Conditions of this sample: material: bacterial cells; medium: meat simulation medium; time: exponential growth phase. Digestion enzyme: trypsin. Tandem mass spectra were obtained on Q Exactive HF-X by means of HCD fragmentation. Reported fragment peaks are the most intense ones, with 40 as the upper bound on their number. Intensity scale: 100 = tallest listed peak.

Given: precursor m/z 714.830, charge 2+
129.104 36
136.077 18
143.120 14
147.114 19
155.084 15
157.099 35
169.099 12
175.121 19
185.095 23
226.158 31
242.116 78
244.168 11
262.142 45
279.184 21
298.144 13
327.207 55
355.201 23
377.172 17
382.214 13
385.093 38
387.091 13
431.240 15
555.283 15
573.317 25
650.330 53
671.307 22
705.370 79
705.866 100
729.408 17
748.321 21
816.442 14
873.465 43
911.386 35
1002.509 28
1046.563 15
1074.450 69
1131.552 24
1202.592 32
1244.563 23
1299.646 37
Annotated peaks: 242.12 [b3]; 1074.45 [y8]; 327.21 [a4]; 262.14 [y2]; 129.10 [y1-18]; 157.10 [a2]; 911.39 [y7]; 1244.56 [y10]; 185.10 [b2]; 355.20 [b4]; 671.31 [y11^2]; 748.32 [y6]; 147.11 [y1]; 136.08 [imm(Y)]; 377.17 [y3]
Candidates:
1. SPGIYYNQEN[Deamidated]DK: 0.98
Mods: deamidation on N10; Chemical formula: C62H89N15O24; Theoretical neutral mass: 1427.6205 Da; Intensity explained: 43%; Backbone bonds with an ion: 9 of 11; Observed mass: 1427.645 Da; Order not fixed by the main ion series: N7-E9